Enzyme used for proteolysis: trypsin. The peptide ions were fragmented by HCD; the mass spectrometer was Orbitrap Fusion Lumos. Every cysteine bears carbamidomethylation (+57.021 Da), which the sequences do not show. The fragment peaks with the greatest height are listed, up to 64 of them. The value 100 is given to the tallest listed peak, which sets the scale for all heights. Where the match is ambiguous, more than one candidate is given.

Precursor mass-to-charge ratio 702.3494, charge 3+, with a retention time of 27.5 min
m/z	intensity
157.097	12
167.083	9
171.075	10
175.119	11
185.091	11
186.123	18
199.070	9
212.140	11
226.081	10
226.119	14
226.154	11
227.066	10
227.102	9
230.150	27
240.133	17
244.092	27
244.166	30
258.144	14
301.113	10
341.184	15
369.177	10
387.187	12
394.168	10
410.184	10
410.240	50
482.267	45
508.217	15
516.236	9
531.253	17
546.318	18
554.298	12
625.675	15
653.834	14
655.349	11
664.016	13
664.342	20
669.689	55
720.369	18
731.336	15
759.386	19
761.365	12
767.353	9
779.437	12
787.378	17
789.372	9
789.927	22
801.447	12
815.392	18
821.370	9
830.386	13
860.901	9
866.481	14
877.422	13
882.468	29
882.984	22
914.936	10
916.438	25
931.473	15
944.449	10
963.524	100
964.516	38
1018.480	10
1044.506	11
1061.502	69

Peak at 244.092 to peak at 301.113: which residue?
Between the peaks lies a gap of 57.021, matching glycine (G), for which the residue mass is 57.021.

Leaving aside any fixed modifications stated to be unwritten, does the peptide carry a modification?
Yes: phosphorylation on S17.

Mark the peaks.
244.166 y2, 508.217 y4, 877.422 y7, 1061.502 y9, 531.253 y9++, 931.473 y17++, 244.092 b2, 301.113 b3, 516.236 b5, 815.392 b8, 916.438 b9, 226.154 y2-H2O, 157.097 y3-H3PO4++, 410.240 y4-H3PO4, 779.437 y7-H3PO4, 866.481 y8-H3PO4, 963.524 y9-H3PO4, 482.267 y9-H3PO4++, 546.318 y10-H3PO4++, 789.927 y15-H3PO4++, 226.081 b2-H2O, 227.066 b2-NH3, 669.689 prec-H3PO4+++, 167.083 int(PS-H2O), 185.091 int(PS), 186.123 int(GK), 212.140 int(TK-H2O), 226.119 int(QP), 230.150 int(TK), 387.187 int(SEGI)

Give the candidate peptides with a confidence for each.
DQGKSEGITKPSLQQPS(+79.97)PK [high]

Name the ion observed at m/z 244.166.
For m/z 244.166, the assignment is y2: the last 2 residues (PK), charge 1+.

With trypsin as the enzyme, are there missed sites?
Uncut after K4; total 1.

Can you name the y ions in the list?
y2, y4, y7, y9 and y17.

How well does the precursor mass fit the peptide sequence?
Calc. m/z 702.3473, error +2.9 ppm.